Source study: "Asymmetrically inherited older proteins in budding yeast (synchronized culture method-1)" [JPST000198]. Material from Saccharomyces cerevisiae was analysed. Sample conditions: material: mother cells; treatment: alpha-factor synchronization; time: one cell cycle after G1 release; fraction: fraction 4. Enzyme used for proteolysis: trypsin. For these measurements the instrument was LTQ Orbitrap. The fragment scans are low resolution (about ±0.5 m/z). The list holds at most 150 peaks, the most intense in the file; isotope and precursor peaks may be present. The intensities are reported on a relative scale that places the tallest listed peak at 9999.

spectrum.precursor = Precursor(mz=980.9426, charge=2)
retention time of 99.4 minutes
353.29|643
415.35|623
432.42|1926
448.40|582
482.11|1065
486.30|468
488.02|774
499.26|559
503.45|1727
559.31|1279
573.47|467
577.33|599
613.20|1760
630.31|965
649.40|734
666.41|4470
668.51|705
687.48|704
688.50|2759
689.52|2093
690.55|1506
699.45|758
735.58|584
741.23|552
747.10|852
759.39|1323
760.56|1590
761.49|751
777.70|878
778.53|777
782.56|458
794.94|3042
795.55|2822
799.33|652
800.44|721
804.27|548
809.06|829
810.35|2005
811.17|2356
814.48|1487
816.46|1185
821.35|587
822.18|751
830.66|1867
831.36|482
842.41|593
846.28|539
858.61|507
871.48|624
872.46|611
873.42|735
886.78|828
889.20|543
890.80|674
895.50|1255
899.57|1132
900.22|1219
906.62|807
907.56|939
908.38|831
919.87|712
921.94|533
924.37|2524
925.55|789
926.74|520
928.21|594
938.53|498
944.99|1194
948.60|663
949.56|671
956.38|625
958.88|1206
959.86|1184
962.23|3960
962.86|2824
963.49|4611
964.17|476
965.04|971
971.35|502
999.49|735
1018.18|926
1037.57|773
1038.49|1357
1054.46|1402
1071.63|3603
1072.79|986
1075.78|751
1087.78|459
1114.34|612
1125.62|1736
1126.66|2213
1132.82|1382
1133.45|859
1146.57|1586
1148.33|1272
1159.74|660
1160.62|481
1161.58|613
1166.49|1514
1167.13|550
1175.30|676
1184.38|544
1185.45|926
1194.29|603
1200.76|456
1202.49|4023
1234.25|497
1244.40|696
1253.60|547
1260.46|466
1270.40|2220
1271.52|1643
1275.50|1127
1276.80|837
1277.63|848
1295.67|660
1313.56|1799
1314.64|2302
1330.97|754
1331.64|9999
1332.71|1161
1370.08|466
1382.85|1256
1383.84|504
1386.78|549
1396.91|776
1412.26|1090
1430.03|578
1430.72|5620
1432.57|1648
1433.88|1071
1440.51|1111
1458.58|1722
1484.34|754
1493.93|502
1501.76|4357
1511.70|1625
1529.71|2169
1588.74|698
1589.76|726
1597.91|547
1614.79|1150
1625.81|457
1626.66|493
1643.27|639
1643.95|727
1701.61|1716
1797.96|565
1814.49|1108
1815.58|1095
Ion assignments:
ion	m/z
y11	1331.64
y12	1430.72
y6	666.41
y13	1501.76
y10	1202.49
y9	1071.63
y7	795.55
y8	924.37
y11-NH3	1314.64
b13	1529.71
y4	432.42
y11-H2O	1313.56
y5 or a5	503.45
b12	1458.58
b13-H2O	1511.70
b10	1166.49
y9-NH3	1054.46
b7	759.39
y11 isotope	1332.71
y14	1614.79
y9 isotope	1072.79
b6	630.31
b11-H2O	1277.63
y8 isotope	925.55
b9	1037.57
b8-NH3	873.42
y6-NH3	649.40
b14	1643.95
b11	1295.67
y4-NH3	415.35
b16-NH3	1797.96
y5-NH3	486.30
b14-H2O	1625.81
Leading candidate: MQSIAVEMFEEYANGNK [99%]
Modified residues: none
Calculated monoisotopic mass: 1959.8706 Da
Mass error: -0.0 ppm
Matched intensity: 36%